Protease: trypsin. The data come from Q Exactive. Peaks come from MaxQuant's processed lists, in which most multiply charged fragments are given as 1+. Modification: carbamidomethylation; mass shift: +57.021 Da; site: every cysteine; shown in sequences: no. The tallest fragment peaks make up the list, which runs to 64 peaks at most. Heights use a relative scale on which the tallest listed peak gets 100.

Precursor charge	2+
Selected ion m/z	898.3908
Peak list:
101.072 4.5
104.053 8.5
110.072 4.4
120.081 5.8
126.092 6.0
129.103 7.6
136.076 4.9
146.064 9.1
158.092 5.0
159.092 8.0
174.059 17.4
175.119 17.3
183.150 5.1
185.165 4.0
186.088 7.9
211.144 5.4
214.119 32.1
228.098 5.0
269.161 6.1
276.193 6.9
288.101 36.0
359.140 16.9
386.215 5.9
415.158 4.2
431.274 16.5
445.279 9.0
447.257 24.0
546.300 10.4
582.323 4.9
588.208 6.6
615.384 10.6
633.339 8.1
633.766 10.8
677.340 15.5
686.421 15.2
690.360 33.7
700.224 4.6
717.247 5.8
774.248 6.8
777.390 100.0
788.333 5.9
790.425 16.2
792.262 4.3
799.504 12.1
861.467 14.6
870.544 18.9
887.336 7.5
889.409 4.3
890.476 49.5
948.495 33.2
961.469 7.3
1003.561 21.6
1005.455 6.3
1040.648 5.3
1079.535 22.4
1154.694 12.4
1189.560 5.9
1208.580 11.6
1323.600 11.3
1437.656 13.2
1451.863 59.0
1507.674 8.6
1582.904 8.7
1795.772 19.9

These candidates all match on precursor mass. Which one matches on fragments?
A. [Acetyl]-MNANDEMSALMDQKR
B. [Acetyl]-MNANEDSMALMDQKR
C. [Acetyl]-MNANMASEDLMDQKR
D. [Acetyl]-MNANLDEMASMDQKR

Pick A, [Acetyl]-MNANDEMSALMDQKR. Matches among the b and y ions: 16 for A, 13 for B, 10 for C and 9 for D.

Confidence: confident, 99%
Peak labels: 101.072: Imm-Q, 104.053: Imm-M, 146.064: a(1), 158.092: y(1)-NH3, 174.059: b(1), 175.119: y(1), 288.101: b(2), 359.140: b(3), 415.158: internal NAND, 431.274: y(3), 546.300: y(4), 588.208: b(5), 677.340: y(5), 700.224: b(6)-NH3, 717.247: b(6), 790.425: y(6), 861.467: y(7), 948.495: y(8), 1079.535: y(9), 1208.580: y(10), 1323.600: y(11), 1437.656: y(12), 1795.772: p